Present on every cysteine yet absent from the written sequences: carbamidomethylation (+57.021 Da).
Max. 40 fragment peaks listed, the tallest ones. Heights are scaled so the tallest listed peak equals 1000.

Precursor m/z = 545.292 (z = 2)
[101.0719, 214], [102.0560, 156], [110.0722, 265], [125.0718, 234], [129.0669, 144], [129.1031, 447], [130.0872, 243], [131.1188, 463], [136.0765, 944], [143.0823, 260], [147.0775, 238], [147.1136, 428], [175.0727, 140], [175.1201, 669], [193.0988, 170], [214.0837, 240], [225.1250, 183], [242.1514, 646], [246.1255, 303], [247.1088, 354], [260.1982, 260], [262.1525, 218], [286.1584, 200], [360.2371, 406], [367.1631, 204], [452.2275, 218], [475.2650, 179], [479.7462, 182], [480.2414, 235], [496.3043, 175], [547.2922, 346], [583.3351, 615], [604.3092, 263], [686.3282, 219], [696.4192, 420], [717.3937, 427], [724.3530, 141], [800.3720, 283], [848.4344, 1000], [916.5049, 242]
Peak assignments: y1 = 175.1201; y3 = 360.2371; y4 = 475.2650; y5 = 604.3092; y6 = 717.3937; y7 = 848.4344; b2 = 242.1514; y8-H2O++ = 479.7462; y8-NH3++ = 480.2414; b2-NH3 = 225.1250; imm. Q = 101.0719; imm. E = 102.0560
Top candidate: IQMLEDGKR (0.99)
Elemental formula: C45H80N14O15S | Explained intensity: 35% | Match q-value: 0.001 | Source protein: Obg-like ATPase 1 (YBN5, A0A1D8PDE8) | Species: Candida albicans

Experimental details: Sample from Candida albicans. Sample conditions: material: isolated mitochondria; extract: FASP trypsin digest. Digestion enzyme: trypsin. Setup: LTQ Orbitrap Elite, HCD.